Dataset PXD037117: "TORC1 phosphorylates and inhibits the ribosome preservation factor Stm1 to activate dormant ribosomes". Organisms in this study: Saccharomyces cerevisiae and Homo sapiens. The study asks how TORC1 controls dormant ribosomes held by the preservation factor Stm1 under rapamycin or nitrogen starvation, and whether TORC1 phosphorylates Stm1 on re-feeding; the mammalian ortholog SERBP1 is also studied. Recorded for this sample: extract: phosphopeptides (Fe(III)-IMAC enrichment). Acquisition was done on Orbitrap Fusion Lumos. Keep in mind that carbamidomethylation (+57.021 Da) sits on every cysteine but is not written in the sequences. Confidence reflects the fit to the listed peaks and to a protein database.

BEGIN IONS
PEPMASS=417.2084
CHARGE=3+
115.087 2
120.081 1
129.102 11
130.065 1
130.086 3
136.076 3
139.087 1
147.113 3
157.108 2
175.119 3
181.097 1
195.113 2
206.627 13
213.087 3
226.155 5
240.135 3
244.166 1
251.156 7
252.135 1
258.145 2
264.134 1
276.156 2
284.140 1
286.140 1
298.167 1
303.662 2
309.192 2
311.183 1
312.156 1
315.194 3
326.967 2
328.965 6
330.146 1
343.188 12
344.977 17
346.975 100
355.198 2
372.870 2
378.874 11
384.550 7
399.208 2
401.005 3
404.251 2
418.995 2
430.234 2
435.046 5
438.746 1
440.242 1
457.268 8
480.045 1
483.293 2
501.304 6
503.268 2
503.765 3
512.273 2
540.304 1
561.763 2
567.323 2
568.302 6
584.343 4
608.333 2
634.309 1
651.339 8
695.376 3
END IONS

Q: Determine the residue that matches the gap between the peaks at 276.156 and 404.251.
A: For a gap of 128.095, the match is lysine (K), with residue mass 128.095.

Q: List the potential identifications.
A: RWPQT(ph)PKEK (prob. 0.99)

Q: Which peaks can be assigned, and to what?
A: y1-H2O at 129.102, y1-NH3 at 130.086, y1 at 147.113, y4++ at 251.156, y2-H2O at 258.145, y2 at 276.156, a2 at 315.194, b2 at 343.188, PKE internal at 355.198, parent-H3PO4+++ at 384.550, y3 at 404.251, b7-H3PO4++ at 438.746, b3 at 440.242, y4-H2O at 483.293, y4 at 501.304, b8-H3PO4++ at 503.268, a4 at 540.304, b4 at 568.302, y5-H3PO4 at 584.343, b5-H3PO4 at 651.339

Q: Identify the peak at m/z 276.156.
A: The identity of the m/z 276.156 peak is y2: the last 2 residues (EK), charge 1+.

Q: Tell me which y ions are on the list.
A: y1, y2, y3 and y4.

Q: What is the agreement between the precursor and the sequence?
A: The computed m/z is 417.2078; the error is therefore +1.4 ppm.

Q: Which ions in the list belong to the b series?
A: b2, b3 and b4.